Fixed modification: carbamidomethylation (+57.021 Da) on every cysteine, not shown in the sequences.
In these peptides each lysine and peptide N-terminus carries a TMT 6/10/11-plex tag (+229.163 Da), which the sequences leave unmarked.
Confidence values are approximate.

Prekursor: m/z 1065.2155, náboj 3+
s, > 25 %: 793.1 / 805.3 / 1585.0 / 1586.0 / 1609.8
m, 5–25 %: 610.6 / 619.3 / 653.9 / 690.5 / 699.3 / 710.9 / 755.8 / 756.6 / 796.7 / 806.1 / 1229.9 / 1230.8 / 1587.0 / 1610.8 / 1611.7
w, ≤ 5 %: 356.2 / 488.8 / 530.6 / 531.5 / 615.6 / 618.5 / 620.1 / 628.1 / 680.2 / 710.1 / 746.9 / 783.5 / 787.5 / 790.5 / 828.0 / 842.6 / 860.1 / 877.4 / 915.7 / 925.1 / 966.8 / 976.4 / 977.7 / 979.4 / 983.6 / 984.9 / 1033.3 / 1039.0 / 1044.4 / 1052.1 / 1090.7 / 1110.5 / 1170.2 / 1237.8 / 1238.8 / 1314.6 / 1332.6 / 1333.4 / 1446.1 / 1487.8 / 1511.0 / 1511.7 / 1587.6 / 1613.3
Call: STLSSGDVNFCLVPEEPFDLNLLLER
How sure: 0.90
Mods: only the fixed ones
Theoretical neutral mass: 3192.6216 Da
Precursor mass error: +1.0 ppm
Share of listed intensity explained: 61%
Cleavages seen: 12 of 25
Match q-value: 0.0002
Species: Paratrimastix pyriformis
Neutral mass: 3192.625 Da
Peaks accounted for:
m/z 530.6: y4
m/z 531.5: b3
m/z 615.6: y10 2+
m/z 618.5: b4
m/z 680.2: y11 2+
m/z 699.3: b11 2+
m/z 793.1: y13 2+
m/z 805.3: b13 2+
m/z 842.6: y14 2+
m/z 979.4: y16 2+
m/z 1090.7: b9
m/z 1229.9: y10
m/z 1230.8: y10 M+1
m/z 1237.8: b10
m/z 1238.8: b10 M+1
m/z 1446.1: b24 2+
m/z 1487.8: y12
m/z 1585.0: y13
m/z 1586.0: y13 M+1
m/z 1609.8: b13
m/z 1610.8: b13 M+1

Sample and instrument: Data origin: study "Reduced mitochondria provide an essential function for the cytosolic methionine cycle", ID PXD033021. The specimen is from Paratrimastix pyriformis. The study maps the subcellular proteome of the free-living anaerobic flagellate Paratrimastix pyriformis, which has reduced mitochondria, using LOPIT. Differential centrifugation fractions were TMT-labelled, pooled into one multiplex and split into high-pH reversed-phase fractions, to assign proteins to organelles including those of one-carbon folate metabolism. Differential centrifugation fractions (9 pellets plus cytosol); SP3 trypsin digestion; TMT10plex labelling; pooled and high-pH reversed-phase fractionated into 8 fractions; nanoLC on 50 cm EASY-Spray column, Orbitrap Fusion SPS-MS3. Sample details: material: cells; tmt channels: differential centrifugation subcellular fractions (LOPIT). Proteins were subjected to digestion with trypsin. Instrument used: Orbitrap Fusion. Fragmentation used: CID. Fragments were measured at unit resolution, so match them within 0.5 m/z.